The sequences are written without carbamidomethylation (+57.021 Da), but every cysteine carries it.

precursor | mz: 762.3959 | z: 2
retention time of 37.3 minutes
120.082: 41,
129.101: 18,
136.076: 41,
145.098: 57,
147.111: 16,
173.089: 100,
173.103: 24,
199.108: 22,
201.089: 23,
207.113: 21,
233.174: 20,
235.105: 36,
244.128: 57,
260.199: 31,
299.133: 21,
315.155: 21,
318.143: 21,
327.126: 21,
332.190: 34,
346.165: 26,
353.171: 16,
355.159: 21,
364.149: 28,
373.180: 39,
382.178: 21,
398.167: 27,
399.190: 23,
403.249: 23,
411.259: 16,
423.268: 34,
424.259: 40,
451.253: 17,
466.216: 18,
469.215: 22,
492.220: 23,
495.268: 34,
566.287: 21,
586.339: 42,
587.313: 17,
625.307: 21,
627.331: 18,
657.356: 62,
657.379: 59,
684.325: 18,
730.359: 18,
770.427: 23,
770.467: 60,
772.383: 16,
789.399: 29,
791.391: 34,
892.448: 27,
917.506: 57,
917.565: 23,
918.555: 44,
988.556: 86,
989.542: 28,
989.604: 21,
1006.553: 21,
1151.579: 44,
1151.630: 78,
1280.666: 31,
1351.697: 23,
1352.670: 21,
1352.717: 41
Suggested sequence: TAAEYAFIAYYLK 50%; or TAAEYAFIAYYIK 50%
Leucine and isoleucine cannot be told apart here.
Measured neutral mass: 1522.777 Da
Ions assigned, taking the likeliest candidate:
120.082 F immonium
129.101 y1-H2O
136.076 Y immonium
145.098 a2
147.111 y1
173.089 b2
244.128 b3
260.199 y2
355.159 b4-H2O
364.149 AEY internal
382.178 YAF internal
423.268 y3
657.356 y5
917.506 y7
988.556 y8
1151.630 y9
1280.666 y10
1351.697 y11

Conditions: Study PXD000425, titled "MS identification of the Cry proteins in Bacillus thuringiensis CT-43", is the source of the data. Organism of origin: Bacillus thuringiensis. Proteins were proteolysed with trypsin.